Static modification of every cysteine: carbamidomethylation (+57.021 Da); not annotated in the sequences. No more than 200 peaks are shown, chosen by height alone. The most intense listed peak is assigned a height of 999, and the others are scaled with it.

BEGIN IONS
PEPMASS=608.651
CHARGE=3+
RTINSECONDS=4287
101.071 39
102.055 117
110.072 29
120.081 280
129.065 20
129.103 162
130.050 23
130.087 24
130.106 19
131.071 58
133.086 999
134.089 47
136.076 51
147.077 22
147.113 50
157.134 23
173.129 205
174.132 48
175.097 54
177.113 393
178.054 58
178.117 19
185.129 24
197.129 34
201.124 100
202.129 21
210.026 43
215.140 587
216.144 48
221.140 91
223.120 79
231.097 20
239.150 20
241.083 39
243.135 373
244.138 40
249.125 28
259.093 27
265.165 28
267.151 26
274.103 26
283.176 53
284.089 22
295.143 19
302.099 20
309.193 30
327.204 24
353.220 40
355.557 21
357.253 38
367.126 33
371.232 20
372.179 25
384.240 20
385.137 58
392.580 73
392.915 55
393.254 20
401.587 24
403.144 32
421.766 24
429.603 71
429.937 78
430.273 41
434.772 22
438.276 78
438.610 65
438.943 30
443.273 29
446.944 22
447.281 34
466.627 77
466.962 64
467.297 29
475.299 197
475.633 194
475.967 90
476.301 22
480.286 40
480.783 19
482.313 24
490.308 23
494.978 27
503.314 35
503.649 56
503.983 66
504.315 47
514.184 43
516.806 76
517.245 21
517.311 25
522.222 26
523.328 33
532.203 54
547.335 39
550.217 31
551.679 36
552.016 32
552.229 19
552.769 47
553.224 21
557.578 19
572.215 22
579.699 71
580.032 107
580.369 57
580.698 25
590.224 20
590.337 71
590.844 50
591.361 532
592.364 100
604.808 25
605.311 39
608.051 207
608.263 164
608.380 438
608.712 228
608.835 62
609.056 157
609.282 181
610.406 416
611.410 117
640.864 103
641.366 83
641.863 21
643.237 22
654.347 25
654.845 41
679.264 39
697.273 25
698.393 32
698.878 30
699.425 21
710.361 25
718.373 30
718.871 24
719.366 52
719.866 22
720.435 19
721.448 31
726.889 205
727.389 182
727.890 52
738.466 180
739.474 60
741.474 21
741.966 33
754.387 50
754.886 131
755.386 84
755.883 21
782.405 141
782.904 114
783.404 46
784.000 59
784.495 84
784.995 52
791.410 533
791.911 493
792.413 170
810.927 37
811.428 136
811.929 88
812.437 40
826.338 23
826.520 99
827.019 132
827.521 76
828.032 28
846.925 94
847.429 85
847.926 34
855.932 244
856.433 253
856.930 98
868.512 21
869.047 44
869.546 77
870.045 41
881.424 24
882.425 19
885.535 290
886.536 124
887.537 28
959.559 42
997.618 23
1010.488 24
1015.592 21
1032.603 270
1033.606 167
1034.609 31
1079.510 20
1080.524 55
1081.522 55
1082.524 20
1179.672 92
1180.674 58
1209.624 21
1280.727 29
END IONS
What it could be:
1. LEEGDTFFFQPRPLK	confident, 99%
Modified residues: none
Elemental formula: C86H126N20O24
Explained intensity: 43%
Cleavages seen: 11 of 14
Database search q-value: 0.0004
Source protein: Splicing factor 3B subunit 3 (SF3B3, Q15393)
Organism: Homo sapiens
Order taken from the database: G4-D5, P11-R12, P13-L14
Matched peaks:
y1 147.113
y3 357.253
y5 610.406
y6 738.466
y7 885.535
y7^2 443.273
y8 1032.603
y8^2 516.806
y9 1179.672
y9^2 590.337
y10 1280.727
y10^2 640.864
y12^2 726.889
y13^2 791.410
y14^2 855.932
b2 243.135
b3 372.179
y1-H2O 129.103
y1-NH3 130.087
y7-NH3 868.512
y12-NH3^2 718.373
y13-H2O^2 782.405
y14-H2O^2 846.925
a2 215.140
internal EE-CO 231.097
internal EE-H2O 241.083
internal TF 249.125
internal EE 259.093
internal FF-CO 267.151
internal GDT 274.103
internal EGD-H2O 284.089
internal FF 295.143
internal EGD 302.099
immonium Q 101.071
immonium E 102.055
immonium F 120.081
y1-H2O 13C 130.106
a2 13C 216.144
b2 13C 244.138
y8^2 13C 517.311
y9^2 13C 590.844
y5 13C 611.410
y10^2 13C 641.366
y10^2 13C2 641.863
y12-NH3^2 13C 718.871
y12^2 13C 727.389
y12^2 13C2 727.890
y6 13C 739.474
y13-H2O^2 13C 782.904
y13-H2O^2 13C2 783.404
y13^2 13C 791.911
y13^2 13C2 792.413
y14-H2O^2 13C 847.429
y14-H2O^2 13C2 847.926
y14^2 13C 856.433
y14^2 13C2 856.930
y7 13C 886.536
y7 13C2 887.537
y8 13C 1033.606
y8 13C2 1034.609
y9 13C 1180.674

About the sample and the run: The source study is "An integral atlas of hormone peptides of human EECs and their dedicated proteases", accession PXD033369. Species sampled: Homo sapiens. Conditions of this sample: genotype: wild type. No protease step here; the peptides were measured undigested. Mass spectrometer: Orbitrap Exploris 480.